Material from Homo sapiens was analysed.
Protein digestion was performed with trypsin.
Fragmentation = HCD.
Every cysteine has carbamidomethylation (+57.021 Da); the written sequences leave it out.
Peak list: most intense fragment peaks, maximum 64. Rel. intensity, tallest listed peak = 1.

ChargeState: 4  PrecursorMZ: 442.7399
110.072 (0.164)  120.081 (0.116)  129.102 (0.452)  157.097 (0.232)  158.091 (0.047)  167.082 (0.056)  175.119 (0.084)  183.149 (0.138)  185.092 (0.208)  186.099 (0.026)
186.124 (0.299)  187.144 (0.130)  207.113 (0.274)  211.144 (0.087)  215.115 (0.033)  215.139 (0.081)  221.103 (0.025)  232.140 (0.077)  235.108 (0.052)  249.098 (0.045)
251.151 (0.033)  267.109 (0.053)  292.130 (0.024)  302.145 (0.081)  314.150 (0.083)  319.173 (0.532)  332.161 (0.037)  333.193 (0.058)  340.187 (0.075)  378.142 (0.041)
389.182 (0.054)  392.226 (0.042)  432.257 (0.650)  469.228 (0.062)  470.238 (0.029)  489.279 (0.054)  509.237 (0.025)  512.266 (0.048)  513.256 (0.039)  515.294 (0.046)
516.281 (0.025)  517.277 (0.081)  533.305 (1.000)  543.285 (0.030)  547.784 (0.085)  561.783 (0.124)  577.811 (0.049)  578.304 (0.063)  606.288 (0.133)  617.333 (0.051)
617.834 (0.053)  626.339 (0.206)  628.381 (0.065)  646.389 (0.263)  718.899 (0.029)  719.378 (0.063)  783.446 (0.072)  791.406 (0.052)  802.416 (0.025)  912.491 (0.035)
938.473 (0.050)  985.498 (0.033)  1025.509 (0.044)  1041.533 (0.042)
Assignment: PSFGKPLEEHLTISGR (secure)
Modifications: none; Elemental formula: C79H126N22O24; Explained intensity: 86%; Species: Homo sapiens; Neutral mass: 1766.930 Da
Peak annotations:
110.072,immonium H
120.081,immonium F
157.097,a2
158.091,y1-NH3
167.082,b2-H2O
175.119,y1
183.149,PL-CO internal
185.092,b2
186.124,GK internal
187.144,LT-CO internal
207.113,SF-CO internal
211.144,PL internal
215.115,y2-NH3
215.139,LT internal
232.140,y2
235.108,SF internal
249.098,EH-H2O internal
251.151,HL internal
267.109,EH internal
292.130,SFG internal
302.145,y3-NH3
314.150,b3-H2O
319.173,y3
332.161,b3
333.193,FGK internal
340.187,PLE internal
389.182,b4
392.226,y7++
432.257,y4
469.228,PLEE internal
489.279,a5
509.237,LEEH internal
512.266,y9-H2O++
515.294,y5-H2O
516.281,y5-NH3
517.277,b5
533.305,y5
561.783,b10++
577.811,y10++
606.288,PLEEH internal
617.333,y11-H2O++
617.834,y11-H2O++ isotope
626.339,y11++
628.381,y6-H2O
646.389,y6
718.899,y13++
783.446,y7
912.491,y8
985.498,b9
1041.533,y9